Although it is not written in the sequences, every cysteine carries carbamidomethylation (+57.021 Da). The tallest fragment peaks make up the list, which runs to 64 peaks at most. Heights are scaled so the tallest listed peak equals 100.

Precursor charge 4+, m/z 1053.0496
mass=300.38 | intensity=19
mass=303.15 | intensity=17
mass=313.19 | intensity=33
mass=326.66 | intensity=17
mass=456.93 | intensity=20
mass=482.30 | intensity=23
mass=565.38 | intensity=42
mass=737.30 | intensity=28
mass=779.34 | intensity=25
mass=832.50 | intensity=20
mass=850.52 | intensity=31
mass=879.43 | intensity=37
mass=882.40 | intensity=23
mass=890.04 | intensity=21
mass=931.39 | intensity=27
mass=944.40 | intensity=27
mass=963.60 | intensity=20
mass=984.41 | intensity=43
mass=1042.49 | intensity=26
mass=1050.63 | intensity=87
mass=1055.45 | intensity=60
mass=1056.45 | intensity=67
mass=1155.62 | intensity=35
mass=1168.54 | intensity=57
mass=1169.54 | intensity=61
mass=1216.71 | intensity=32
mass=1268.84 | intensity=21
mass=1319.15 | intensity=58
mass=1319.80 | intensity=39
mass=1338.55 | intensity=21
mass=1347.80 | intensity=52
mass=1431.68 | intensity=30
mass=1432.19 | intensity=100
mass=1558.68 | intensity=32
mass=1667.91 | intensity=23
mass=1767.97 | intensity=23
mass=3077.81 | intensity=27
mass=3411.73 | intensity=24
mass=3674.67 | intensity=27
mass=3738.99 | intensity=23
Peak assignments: 1155.62: y9, 879.43: y23+++, 1431.68: y25++, 565.38: b5, 850.52: b8, 963.60: b9, 482.30: b9++, 1050.63: b10, 1347.80: b13, 832.50: b8-H2O, 1216.71: b12-H2O, 1319.80: a13
Top candidate: IRPVVPSTLSPSIPEPSQQLDTEELAPGDRVTYFINDK, probability 0.60
Probably co-isolated: LQAYLEEHEDDVDVDDVLAEDTEDFTK, 3+, precursor 1051.80. Ions: 313.19: b3, 984.41: y8, 1055.45: y9, 1168.54: y10

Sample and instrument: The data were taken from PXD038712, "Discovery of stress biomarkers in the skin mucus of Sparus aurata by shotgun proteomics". The sample analysed here came from Sparus aurata. Sample details: material: skin mucus; treatment: hypoxia. Digested with trypsin. Spectrometer: Q Exactive.